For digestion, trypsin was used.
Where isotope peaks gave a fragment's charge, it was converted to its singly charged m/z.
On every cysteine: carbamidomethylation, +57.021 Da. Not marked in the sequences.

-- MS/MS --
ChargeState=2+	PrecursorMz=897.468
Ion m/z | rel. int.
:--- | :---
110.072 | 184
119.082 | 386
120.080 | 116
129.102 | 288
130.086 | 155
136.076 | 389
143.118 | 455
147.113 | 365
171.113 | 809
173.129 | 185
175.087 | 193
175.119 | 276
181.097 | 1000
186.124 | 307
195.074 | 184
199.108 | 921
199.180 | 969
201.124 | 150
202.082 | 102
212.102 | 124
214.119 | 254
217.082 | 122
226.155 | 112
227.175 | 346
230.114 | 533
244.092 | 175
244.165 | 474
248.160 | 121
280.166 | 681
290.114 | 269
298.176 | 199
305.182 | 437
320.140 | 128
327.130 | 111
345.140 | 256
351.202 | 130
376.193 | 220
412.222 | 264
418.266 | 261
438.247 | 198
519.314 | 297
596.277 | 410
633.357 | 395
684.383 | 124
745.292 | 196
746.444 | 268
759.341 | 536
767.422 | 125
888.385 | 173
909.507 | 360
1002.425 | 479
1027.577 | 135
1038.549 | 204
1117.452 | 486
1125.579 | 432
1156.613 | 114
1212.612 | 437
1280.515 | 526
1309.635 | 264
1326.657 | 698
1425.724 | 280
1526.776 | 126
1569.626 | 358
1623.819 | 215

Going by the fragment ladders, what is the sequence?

The precursor has m/z 897.468 and charge 2+, which gives a neutral mass of 1792.921 Da.

From a start of water plus a proton (19.018), the y ions read from the C-terminal end:
y1 147.113: +128.095 = K
y2 248.160: +101.047 = T
y3 305.182: +57.022 = G
y4 418.266: +113.084 = L/I
y5 519.314: +101.048 = T
y6 633.357: +114.043 = N
y7 746.444: +113.087 = L/I
y8 909.507: +163.063 = Y
y9 1038.549: +129.042 = E
y10 1125.579: +87.030 = S
y11 1212.612: +87.033 = S
y12 1326.657: +114.045 = N
y13 1425.724: +99.067 = V
y14 1526.776: +101.052 = T
y15 1623.819: +97.043 = P
Last y ion to MH+: 170.11 = perhaps A + V, or G + L/I (order unknown)

These steps get as far as [170.11 Da]PTVNSSEYLNTLGTK, leaving the gaps open. Any L could be I.

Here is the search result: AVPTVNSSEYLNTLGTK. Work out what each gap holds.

Gap 170.11 -> AV (170.106)
Calculated mass 1792.921 Da; observed 1792.921 Da.

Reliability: 99%
Fragment ions:
* 147.113 = y1
* 248.160 = y2
* 305.182 = y3
* 418.266 = y4
* 519.314 = y5
* 633.357 = y6
* 746.444 = y7
* 909.507 = y8
* 1038.549 = y9
* 1125.579 = y10
* 1212.612 = y11
* 1326.657 = y12
* 1425.724 = y13
* 1526.776 = y14
* 1623.819 = y15
* 171.113 = b2
* 129.102 = y1-H2O
* 130.086 = y1-NH3
* 1309.635 = y12-NH3
* 351.202 = b4-H2O
* 143.118 = a2
* 280.166 = internal-VPT-H2O
* 298.176 = internal-VPT
* 412.222 = internal-PTVN
* 136.076 = imm. Y